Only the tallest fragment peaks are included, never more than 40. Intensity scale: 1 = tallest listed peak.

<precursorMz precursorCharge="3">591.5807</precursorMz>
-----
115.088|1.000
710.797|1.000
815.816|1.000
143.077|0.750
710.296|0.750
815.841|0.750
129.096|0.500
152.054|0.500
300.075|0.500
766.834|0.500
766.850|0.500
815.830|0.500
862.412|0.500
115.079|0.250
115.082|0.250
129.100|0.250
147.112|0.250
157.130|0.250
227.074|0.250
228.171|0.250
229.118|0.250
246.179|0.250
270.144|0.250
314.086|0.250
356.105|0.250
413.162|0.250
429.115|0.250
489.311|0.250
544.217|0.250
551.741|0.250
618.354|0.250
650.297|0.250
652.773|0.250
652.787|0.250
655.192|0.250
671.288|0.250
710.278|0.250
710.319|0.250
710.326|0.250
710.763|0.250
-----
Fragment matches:
mz,ion
147.112,y1 +K
246.179,y2 +V
862.412,y7
815.816,y13²⁺
544.217,y13³⁺
129.100,y1-H2O
115.082,y2-NH3²⁺
551.741,y9-H2O²⁺
652.773,y11-H3PO4²⁺
710.296,y12-H3PO4²⁺
766.834,y13-H3PO4²⁺
115.088,a2
228.171,a3
ID: AALDS(+79.97)DEEDEEDKVK (very high, 99%)
Molecular formula: C68H110N17O36P; Calculated monoisotopic mass: 1771.7037 Da; Bonds covered: 4 of 14; Protein: Uncharacterized protein (CHLRE_09g395621v5, A8J0D6); Organism: Chlamydomonas reinhardtii; Measured neutral mass: 1771.720 Da; Residues whose order the peaks leave open: L3-E8, D9-K13

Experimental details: Source species: Chlamydomonas reinhardtii. Digestion: trypsin. Recorded on TripleTOF 5600.